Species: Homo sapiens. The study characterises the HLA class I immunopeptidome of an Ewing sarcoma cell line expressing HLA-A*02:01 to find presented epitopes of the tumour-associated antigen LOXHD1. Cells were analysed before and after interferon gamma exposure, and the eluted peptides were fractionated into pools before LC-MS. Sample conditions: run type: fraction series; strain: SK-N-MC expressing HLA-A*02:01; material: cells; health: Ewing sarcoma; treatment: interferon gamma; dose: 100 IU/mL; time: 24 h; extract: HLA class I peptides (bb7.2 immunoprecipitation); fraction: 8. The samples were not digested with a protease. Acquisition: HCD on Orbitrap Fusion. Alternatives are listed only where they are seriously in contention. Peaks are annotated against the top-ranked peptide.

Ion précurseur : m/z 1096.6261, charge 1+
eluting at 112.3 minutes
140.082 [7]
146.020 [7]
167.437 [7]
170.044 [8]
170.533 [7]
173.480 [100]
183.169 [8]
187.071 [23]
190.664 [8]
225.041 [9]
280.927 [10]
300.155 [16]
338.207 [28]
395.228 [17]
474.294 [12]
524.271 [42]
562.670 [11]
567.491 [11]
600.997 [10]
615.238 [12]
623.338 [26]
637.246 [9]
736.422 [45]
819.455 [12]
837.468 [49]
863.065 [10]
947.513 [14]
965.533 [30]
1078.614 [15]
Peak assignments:
- 474.294: y4
- 338.207: b3 +(pyro)-QLL
- 395.228: b4 +G
- 524.271: b5 +E
- 623.338: b6 +V
- 736.422: b7 +L
- 837.468: b8 +T
- 965.533: b9 +Q
- 819.455: b8-H2O
- 947.513: b9-H2O
- 1078.614: prec-H2O
- 187.071: int. GE
- 300.155: int. LGE
Putative peptide: (pyro)-QLLGEVLTQL [99%]
Mods: cyclisation to pyroglutamate on the N-terminus; Error: +1.1 ppm; Explained intensity: 58%; Protein's organism: Homo sapiens; Neutral mass: 1095.619 Da